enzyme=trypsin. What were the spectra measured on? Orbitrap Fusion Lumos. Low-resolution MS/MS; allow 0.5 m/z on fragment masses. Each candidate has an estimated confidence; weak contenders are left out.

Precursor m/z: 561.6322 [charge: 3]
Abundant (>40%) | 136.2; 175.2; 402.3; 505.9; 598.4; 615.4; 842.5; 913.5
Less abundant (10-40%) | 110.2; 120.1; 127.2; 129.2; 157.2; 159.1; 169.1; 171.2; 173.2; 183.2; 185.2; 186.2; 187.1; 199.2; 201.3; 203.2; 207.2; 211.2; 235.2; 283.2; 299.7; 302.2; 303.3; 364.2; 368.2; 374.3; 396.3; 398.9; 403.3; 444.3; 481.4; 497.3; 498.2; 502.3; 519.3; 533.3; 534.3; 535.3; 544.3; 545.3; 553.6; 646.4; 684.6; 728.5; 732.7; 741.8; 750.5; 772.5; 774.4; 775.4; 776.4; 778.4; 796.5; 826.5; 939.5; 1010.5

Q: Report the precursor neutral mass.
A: Result 1681.875 Da; calc: (m/z − 1.00728) × 3.

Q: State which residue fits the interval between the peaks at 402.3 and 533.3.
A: A gap of 131.0 fits methionine (M), residue mass 131.0.

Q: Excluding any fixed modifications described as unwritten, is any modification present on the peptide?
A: No modification to report.

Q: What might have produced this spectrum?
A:
1. AMIGNHTAIGAIMVQR | 99%

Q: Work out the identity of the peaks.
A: 110.2 (immonium H); 157.2 (y1-H2O+); 175.2 (y1+); 185.2 (b2-H2O+); 203.2 (b2+); 303.3 (y2+); 398.9 (b8++); 402.3 (y3+); 403.3 (y3+ 13C); 444.3 (y8++); 519.3 (b11++); 533.3 (y4+); 646.4 (y5+); 684.6 (y13++); 774.4 (y7+); 796.5 (b8+)

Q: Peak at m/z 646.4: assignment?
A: At m/z 646.4: y5+, corresponding to the last 5 residues (IMVQR), charge 1+.